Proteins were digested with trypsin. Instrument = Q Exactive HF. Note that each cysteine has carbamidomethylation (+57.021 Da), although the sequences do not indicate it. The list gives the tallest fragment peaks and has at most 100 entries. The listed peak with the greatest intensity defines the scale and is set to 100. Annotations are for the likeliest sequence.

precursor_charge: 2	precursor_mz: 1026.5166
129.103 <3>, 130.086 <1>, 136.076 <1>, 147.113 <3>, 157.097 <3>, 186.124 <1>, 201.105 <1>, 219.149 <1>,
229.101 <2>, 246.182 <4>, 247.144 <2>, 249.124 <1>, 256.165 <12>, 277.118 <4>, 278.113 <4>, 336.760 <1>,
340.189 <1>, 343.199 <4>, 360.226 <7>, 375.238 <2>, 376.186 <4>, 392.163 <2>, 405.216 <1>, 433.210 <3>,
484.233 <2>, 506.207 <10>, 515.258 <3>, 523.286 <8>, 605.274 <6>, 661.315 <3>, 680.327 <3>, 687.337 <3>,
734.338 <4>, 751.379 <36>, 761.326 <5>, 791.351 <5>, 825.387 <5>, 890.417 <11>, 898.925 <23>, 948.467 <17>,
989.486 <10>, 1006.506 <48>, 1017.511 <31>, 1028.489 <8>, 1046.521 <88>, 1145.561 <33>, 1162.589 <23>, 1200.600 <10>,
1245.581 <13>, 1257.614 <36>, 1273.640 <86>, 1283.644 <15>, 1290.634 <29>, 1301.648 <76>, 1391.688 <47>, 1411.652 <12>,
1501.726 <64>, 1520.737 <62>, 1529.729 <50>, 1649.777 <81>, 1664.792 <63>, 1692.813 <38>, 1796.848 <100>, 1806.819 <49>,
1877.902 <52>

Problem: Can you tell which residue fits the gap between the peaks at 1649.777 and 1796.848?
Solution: That is a gap of 147.071, so it matches phenylalanine (F) (residue mass 147.068).

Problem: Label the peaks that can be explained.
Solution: y1+ 147.113; y2+ 246.182; y3+ 360.226; y4+ 523.286; y6+ 751.379; y9+ 1006.506; y10+ 1162.589; y12+ 1391.688; y13+ 1520.737; y14+ 1649.777; y14++ 825.387; y15+ 1796.848; y15++ 898.925; y16++ 948.467; b2+ 157.097; b3+ 256.165; b6+ 661.315; b8+ 890.417; b9+ 1046.521; b11+ 1200.600; b12+ 1301.648; b14+ 1529.729; b15+ 1692.813; b16+ 1806.819; y1-NH3+ 130.086; y3-NH3+ 343.199; y9-NH3+ 989.486; y10-NH3+ 1145.561; y11-NH3+ 1273.640; y16-H2O+ 1877.902; b9-NH3++ 515.258; b12-H2O+ 1283.644; a2+ 129.103; p-H2O++ 1017.511; int. PM-CO 201.105; int. VF-CO 219.149; int. PM 229.101; int. VF 247.144; int. FE-CO 249.124; int. FE 277.118; int. YN 278.113; int. VFE 376.186; int. PMY 392.163; int. PMYN 506.207; int. PMYNV 605.274; imm(Y) 136.076

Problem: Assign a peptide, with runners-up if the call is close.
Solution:
1) GVVFEETQRPGTPMYNVK (0.99)

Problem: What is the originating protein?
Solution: Elongation factor Tu, chloroplastic (PPAR00522_LOCUS3207, A0A6U0UDS7, Polytomella parva), residues 755 to 772.

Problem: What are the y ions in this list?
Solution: y1, y2, y3, y4, y6, y9, y10, y12, y13, y14, y15 and y16.

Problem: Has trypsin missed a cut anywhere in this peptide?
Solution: No, none.